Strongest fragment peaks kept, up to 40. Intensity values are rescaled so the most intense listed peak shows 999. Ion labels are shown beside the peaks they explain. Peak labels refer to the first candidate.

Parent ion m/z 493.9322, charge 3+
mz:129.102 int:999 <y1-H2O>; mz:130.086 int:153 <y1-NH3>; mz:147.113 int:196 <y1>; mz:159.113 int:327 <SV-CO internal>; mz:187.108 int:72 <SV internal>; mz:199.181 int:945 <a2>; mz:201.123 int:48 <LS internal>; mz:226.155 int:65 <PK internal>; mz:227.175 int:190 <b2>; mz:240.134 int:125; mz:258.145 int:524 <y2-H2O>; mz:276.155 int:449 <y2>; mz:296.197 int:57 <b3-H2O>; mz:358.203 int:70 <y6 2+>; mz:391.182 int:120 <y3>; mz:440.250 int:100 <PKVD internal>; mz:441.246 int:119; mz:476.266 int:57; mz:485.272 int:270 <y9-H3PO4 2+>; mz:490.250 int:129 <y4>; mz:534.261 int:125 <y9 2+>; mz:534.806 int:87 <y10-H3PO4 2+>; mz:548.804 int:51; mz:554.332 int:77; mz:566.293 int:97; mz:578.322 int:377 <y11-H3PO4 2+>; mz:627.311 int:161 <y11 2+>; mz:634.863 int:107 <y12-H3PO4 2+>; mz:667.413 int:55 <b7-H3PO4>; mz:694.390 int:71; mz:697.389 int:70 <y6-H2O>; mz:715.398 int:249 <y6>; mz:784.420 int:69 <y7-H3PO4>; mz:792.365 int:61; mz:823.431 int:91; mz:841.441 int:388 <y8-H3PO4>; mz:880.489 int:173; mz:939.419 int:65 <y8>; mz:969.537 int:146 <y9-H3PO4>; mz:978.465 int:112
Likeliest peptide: LLSVKGS(+79.97)PKVDEK
Posterior probability: 99%
Error: +0.1 ppm
Matched intensity: 86%
Bond coverage: 8 of 12
Observed mass: 1478.775 Da
Order taken from the database: S3-V4, G6-S7, P8-K9

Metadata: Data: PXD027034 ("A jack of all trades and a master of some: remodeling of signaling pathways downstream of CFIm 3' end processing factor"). The biological material was derived from Homo sapiens. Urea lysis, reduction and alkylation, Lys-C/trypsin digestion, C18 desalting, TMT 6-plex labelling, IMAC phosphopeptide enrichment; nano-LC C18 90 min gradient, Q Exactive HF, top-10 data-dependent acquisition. Sample conditions: material: cultured cells (cell line). Note that the instrument was Q Exactive HF.